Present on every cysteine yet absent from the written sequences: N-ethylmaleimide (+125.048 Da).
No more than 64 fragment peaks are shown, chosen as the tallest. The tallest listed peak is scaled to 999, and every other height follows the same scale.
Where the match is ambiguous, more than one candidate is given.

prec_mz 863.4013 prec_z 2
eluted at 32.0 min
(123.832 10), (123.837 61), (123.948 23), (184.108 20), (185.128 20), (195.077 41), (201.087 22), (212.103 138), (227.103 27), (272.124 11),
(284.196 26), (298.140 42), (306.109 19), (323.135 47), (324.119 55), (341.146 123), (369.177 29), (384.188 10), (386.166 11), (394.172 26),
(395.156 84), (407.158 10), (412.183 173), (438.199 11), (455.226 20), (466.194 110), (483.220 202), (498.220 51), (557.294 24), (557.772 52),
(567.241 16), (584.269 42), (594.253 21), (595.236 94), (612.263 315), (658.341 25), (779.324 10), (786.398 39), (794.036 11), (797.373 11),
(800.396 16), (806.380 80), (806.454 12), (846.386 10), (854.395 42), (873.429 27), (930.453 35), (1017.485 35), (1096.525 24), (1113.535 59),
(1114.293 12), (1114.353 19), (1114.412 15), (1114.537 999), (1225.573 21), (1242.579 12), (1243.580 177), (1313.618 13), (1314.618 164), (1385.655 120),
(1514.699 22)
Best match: NPEAAEPSGSGATGSEVR[+10.0083]
ID confidence: high
PTMs: a heavy SILAC label on R18; Theoretical neutral mass: 1724.7841 Da; Matched intensity: 92%; Backbone bonds with an ion: 14 of 17; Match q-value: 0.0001; Taxon: Drosophila melanogaster; Neutral mass: 1724.788 Da
Ion assignments: a2 = 184.11, y1 = 185.13, b2-NH3 = 195.08, EA internal = 201.09, b2 = 212.10, PE internal = 227.10, EAA internal = 272.12, y2 = 284.20, PEA internal = 298.14, b3-H2O = 323.14, b3-NH3 = 324.12, b3 = 341.15, PEAA internal = 369.18, a4 = 384.19, PSGSG internal = 386.17, b4-H2O = 394.17, b4-NH3 = 395.16, b4 = 412.18, a5 = 455.23, b5-NH3 = 466.19, b5 = 483.22, PEAAE internal = 498.22, y5 = 557.29, y12²⁺ = 557.77, a6 = 584.27, b6-H2O = 594.25, b6-NH3 = 595.24, b6 = 612.26, y6 = 658.34, b8-NH3 = 779.32, y8 = 786.40, y17-H2O²⁺ = 797.37, y17²⁺ = 806.38, p-H2O²⁺ = 854.40, y9 = 873.43, y10 = 930.45, y11 = 1017.49, y12-H2O = 1096.53, y12 = 1114.54, y13-H2O = 1225.57, y13 = 1243.58, y14 = 1314.62, y15 = 1385.66, y16 = 1514.70

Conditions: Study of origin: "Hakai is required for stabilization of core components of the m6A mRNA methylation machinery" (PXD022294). The specimen is from Drosophila melanogaster. Sample details: strain: S2R+; material: cells; silac mix: Hakai knockdown (heavy) vs lacZ control knockdown (light), forward. The proteins underwent trypsin digestion. Measured on Q Exactive Plus (HCD).